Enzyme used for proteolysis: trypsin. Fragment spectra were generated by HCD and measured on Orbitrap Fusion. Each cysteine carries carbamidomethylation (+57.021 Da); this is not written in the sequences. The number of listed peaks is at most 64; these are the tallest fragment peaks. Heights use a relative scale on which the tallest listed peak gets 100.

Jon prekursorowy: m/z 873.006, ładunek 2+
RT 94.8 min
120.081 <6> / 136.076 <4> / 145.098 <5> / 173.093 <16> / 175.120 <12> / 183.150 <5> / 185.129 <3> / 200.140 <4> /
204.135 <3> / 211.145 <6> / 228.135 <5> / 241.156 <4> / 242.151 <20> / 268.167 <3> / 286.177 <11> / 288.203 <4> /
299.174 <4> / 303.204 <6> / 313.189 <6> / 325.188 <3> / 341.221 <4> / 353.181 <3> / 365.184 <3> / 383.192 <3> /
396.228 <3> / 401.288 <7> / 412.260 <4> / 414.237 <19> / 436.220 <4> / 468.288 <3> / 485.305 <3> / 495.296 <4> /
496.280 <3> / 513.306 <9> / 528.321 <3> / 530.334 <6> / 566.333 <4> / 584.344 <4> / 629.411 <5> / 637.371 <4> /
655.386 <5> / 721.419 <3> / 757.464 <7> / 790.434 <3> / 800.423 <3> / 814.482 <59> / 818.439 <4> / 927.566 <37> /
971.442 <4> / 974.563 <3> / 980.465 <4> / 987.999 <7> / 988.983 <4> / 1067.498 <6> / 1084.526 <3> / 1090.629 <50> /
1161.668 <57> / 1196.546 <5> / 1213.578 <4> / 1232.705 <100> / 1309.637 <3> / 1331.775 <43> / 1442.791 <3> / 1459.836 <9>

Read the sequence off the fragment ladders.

The precursor at m/z 873.006 with charge 2+ has a neutral mass of 1743.997 Da.

The y-ion series, read from the C-terminus, with a start of 19.018 (water plus a proton):
y1 175.120: +156.102 = R
y2 288.203: +113.083 = L/I
y3 401.288: +113.085 = L/I
y4 530.334: +129.046 = E
y6 757.464: +227.130 = a gap consistent with A + R, or L/I + N, or Q + V
y7 814.482: +57.018 = G
y8 927.566: +113.084 = L/I
y9 1090.629: +163.063 = Y
y10 1161.668: +71.039 = A
y11 1232.705: +71.037 = A
y12 1331.775: +99.070 = V
y13 1459.836: +128.061 = Q
Whole peptide (MH+) minus the last y ion: 285.17 = a gap, left open

b ladder, starting at 1.007 for a proton, read from the N-terminus:
b2 173.093: +172.086 = a gap consistent with A + T
b3 286.177: +113.084 = L/I
b4 414.237: +128.060 = Q
b5 513.306: +99.069 = V
b6 584.344: +71.038 = A
b7 655.386: +71.042 = A
b8 818.439: +163.053 = Y

That gives [172.086 Da]LQVAAYLG[227.130 Da]ELLR; these steps do not settle the rest. Each L may be isoleucine.

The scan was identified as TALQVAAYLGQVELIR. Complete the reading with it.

172.086: TA, 172.085 by calculation
227.130: QV, 227.127 by calculation
Its calculated mass is 1743.988 Da, and the precursor gives 1743.997.

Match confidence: 0.99
Fragment ions: y1 (175.120), y2 (288.203), y3 (401.288), y4 (530.334), y6 (757.464), y7 (814.482), y8 (927.566), y9 (1090.629), y10 (1161.668), y11 (1232.705), y12 (1331.775), y13 (1459.836), b2 (173.093), b3 (286.177), b4 (414.237), b5 (513.306), b6 (584.344), b7 (655.386), b8 (818.439), y13-H2O++ (721.419), b3-H2O (268.167), b4-H2O (396.228), b5-H2O (495.296), b5-NH3 (496.280), b6-H2O (566.333), b7-H2O (637.371), a2 (145.098), int. AL (185.129), int. QV-CO (200.140), int. QV (228.135), int. LQ (242.151), int. QVA (299.174), int. ALQ (313.189), int. LQV (341.221), int. ALQV (412.260), imm. Y (136.076)